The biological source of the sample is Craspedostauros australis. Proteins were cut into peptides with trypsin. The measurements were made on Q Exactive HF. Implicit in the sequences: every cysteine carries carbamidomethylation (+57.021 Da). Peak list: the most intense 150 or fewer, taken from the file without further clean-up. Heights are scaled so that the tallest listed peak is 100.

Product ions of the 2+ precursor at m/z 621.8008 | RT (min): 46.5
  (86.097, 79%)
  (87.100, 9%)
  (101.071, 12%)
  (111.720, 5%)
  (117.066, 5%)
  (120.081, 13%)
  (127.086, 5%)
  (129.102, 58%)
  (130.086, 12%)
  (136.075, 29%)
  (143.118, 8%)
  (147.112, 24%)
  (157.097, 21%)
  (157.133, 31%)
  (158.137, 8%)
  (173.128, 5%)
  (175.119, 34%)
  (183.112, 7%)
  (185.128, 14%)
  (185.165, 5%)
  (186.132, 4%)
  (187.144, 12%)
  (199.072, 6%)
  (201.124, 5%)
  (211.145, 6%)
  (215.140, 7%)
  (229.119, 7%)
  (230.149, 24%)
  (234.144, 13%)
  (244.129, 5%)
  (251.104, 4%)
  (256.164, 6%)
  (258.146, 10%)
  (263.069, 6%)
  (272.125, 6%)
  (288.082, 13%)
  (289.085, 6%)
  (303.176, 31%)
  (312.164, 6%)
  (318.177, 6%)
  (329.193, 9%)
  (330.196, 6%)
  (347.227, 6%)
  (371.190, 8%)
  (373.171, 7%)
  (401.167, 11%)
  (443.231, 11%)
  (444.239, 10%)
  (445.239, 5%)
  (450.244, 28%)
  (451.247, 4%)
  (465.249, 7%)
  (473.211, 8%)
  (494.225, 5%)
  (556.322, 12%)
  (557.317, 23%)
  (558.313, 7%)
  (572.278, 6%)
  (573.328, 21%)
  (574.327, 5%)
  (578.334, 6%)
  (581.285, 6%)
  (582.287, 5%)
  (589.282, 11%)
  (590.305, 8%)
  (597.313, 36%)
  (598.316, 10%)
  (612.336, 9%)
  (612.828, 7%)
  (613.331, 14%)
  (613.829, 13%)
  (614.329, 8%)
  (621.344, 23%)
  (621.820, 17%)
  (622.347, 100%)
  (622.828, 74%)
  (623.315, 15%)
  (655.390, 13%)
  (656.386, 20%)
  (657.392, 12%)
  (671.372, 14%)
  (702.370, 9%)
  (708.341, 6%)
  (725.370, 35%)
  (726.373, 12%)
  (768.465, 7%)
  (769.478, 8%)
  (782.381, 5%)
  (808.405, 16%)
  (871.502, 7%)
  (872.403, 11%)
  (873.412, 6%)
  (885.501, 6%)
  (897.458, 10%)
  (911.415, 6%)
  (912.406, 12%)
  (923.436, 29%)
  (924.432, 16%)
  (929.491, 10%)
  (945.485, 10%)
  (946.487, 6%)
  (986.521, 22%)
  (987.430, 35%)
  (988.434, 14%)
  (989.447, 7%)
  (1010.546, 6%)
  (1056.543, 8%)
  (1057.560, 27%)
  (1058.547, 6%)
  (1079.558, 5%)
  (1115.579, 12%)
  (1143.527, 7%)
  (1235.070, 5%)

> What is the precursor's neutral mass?
1241.587 Da, calculated as (m/z − 1.00728) × 2.

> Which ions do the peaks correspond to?
175.119 = y1, 303.176 = y3, 450.244 = y4, 597.313 = y5, 725.370 = y6, 872.403 = y7, 987.430 = y8, 1143.527 = y10, 157.097 = b2, 256.164 = b3, 371.190 = b4, 708.341 = y6-NH3, 808.405 = y7-CH4SO, 923.436 = y8-CH4SO, 582.287 = b6-CH4SO, 129.102 = a2, 272.125 = internal-GVD, 101.071 = imm(Q), 120.081 = imm(F), 451.247 = y4 M+1, 598.316 = y5 M+1, 726.373 = y6 M+1, 873.412 = y7 M+1, 924.432 = y8-CH4SO M+1, 988.434 = y8 M+1

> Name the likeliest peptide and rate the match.
VGVDM[+15.9949]QFFGAR - confident

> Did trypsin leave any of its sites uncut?
None present.

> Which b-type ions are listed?
b2, b3 and b4.